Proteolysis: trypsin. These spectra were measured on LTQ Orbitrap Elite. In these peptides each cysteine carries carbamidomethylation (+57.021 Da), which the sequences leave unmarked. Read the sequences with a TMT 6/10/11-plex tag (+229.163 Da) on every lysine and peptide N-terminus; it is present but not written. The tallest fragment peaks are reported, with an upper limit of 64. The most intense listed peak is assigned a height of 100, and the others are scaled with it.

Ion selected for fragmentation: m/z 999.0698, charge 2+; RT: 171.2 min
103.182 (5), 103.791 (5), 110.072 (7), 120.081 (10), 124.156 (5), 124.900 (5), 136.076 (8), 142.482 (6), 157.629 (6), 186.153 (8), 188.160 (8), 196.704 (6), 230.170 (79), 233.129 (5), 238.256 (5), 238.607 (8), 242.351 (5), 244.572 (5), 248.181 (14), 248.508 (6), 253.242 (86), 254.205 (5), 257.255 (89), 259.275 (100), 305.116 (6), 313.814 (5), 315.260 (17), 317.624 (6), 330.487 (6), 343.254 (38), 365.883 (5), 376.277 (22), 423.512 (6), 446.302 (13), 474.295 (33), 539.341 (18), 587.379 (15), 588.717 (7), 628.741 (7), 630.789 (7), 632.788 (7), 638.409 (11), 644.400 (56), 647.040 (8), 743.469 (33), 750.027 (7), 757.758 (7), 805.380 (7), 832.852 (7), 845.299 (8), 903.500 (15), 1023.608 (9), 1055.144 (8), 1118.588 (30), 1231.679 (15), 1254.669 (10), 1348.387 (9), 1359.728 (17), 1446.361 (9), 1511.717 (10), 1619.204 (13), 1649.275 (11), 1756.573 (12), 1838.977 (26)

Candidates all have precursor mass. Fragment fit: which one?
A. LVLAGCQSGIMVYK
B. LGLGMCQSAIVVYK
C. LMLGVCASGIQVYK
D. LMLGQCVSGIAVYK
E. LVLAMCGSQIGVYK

LMLGVCASGIQVYK, listed as C. Compare the matched b and y ions: 5 for A, 5 for B, 14 for C, 9 for D and 6 for E.

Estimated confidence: 99%
Fragment assignments:
m/z 136.076: immonium Y
m/z 230.170: cleaved tag
m/z 315.260: a1
m/z 343.254: b1
m/z 376.277: y1
m/z 446.302: a2
m/z 474.295: b2
m/z 539.341: y2
m/z 587.379: b3
m/z 638.409: y3
m/z 644.400: b4
m/z 743.469: b5
m/z 903.500: b6
m/z 1023.608: y7
m/z 1118.588: b9
m/z 1231.679: b10
m/z 1254.669: y9
m/z 1359.728: b11